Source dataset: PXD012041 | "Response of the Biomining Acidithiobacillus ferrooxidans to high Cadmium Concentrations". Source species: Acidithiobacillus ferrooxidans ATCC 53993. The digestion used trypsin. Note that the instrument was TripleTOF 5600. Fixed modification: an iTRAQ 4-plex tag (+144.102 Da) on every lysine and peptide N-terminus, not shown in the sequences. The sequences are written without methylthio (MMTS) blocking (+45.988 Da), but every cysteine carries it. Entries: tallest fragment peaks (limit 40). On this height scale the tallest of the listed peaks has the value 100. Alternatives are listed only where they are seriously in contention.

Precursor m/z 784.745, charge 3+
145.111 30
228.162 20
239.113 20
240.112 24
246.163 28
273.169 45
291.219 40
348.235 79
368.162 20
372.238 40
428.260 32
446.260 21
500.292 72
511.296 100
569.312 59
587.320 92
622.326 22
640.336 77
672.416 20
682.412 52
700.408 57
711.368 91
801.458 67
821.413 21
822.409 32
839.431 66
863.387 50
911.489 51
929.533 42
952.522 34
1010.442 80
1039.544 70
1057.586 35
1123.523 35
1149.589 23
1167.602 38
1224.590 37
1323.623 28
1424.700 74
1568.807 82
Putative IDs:
- QVQSLTQQQQSLQAEYGK: 99%
Modifications: only the fixed ones
Chemical formula: C95[13C]6H166N28[15N]2O34
Calculated mass: 2351.2325 Da
Explained intensity: 70%
Bonds covered: 17 of 17
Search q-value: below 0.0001
Taxon: Acidithiobacillus ferrooxidans
Neutral mass: 2351.213 Da
Fragment annotation:
273.169,b(1)
291.219,y(1)
348.235,y(2)
372.238,b(2)
500.292,b(3)
511.296,y(3)
569.312,b(4)-18
587.320,b(4)
622.326,y(4)-18
640.336,y(4)
672.416,a(5)
682.412,b(5)-18
700.408,b(5)
711.368,y(5)
801.458,b(6)
821.413,y(6)-18
822.409,y(6)-17
839.431,y(6)
911.489,b(7)-18
929.533,b(7)
952.522,y(7)
1039.544,y(8)
1057.586,b(8)
1149.589,y(9)-18
1167.602,y(9)